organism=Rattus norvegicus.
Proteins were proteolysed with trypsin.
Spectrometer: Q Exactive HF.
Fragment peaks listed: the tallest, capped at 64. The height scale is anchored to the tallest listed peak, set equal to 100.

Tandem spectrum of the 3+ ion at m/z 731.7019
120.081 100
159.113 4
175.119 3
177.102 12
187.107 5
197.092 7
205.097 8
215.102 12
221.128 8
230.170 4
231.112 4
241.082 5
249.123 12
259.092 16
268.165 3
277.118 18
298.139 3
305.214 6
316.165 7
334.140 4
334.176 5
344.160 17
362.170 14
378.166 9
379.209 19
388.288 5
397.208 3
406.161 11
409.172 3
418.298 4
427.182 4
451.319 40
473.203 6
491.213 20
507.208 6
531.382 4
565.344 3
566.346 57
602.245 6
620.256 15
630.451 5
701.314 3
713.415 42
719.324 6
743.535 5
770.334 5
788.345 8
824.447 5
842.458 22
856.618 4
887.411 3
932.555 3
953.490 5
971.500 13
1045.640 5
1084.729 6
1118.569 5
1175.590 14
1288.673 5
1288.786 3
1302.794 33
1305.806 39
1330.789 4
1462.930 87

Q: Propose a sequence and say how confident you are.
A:
* [Acetyl]-ATFEEVSVLGFEEFDK[TMTpro] | 99%

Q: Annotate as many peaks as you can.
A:
- 120.08: F immonium
- 566.35: y2
- 713.42: y3
- 451.32: y1
- 842.46: y4
- 491.21: b4
- 277.12: int(FE)
- 344.16: b3-H2O
- 259.09: int(EE)
- 620.26: b5
- 1175.59: y7
- 362.17: b3
- 971.50: y5
- 215.10: b2
- 177.10: int(GF-CO)
- 249.12: int(TF)
- 406.16: int(FEE)
- 378.17: int(TFE)
- 221.13: int(TF-CO)
- 788.35: b7-H2O
- 205.10: int(GF)
- 197.09: b2-H2O
- 719.32: b6
- 507.21: int(TFEE)
- 602.25: b5-H2O
- 305.21: tag ion
- 473.20: b4-H2O
- 824.45: y4-H2O
- 1118.57: y6
- 1288.67: y8
- 187.11: a2
- 334.18: a3
- 953.49: y5-H2O
- 241.08: int(EE-H2O)
- 231.11: int(TF-H2O)
- 334.14: int(GFE)
- 887.41: b8-H2O
- 701.31: b6-H2O

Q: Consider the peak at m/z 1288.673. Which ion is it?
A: That peak, m/z 1288.673, is y8: the last 8 residues (LGFEEFDK), charge 1+.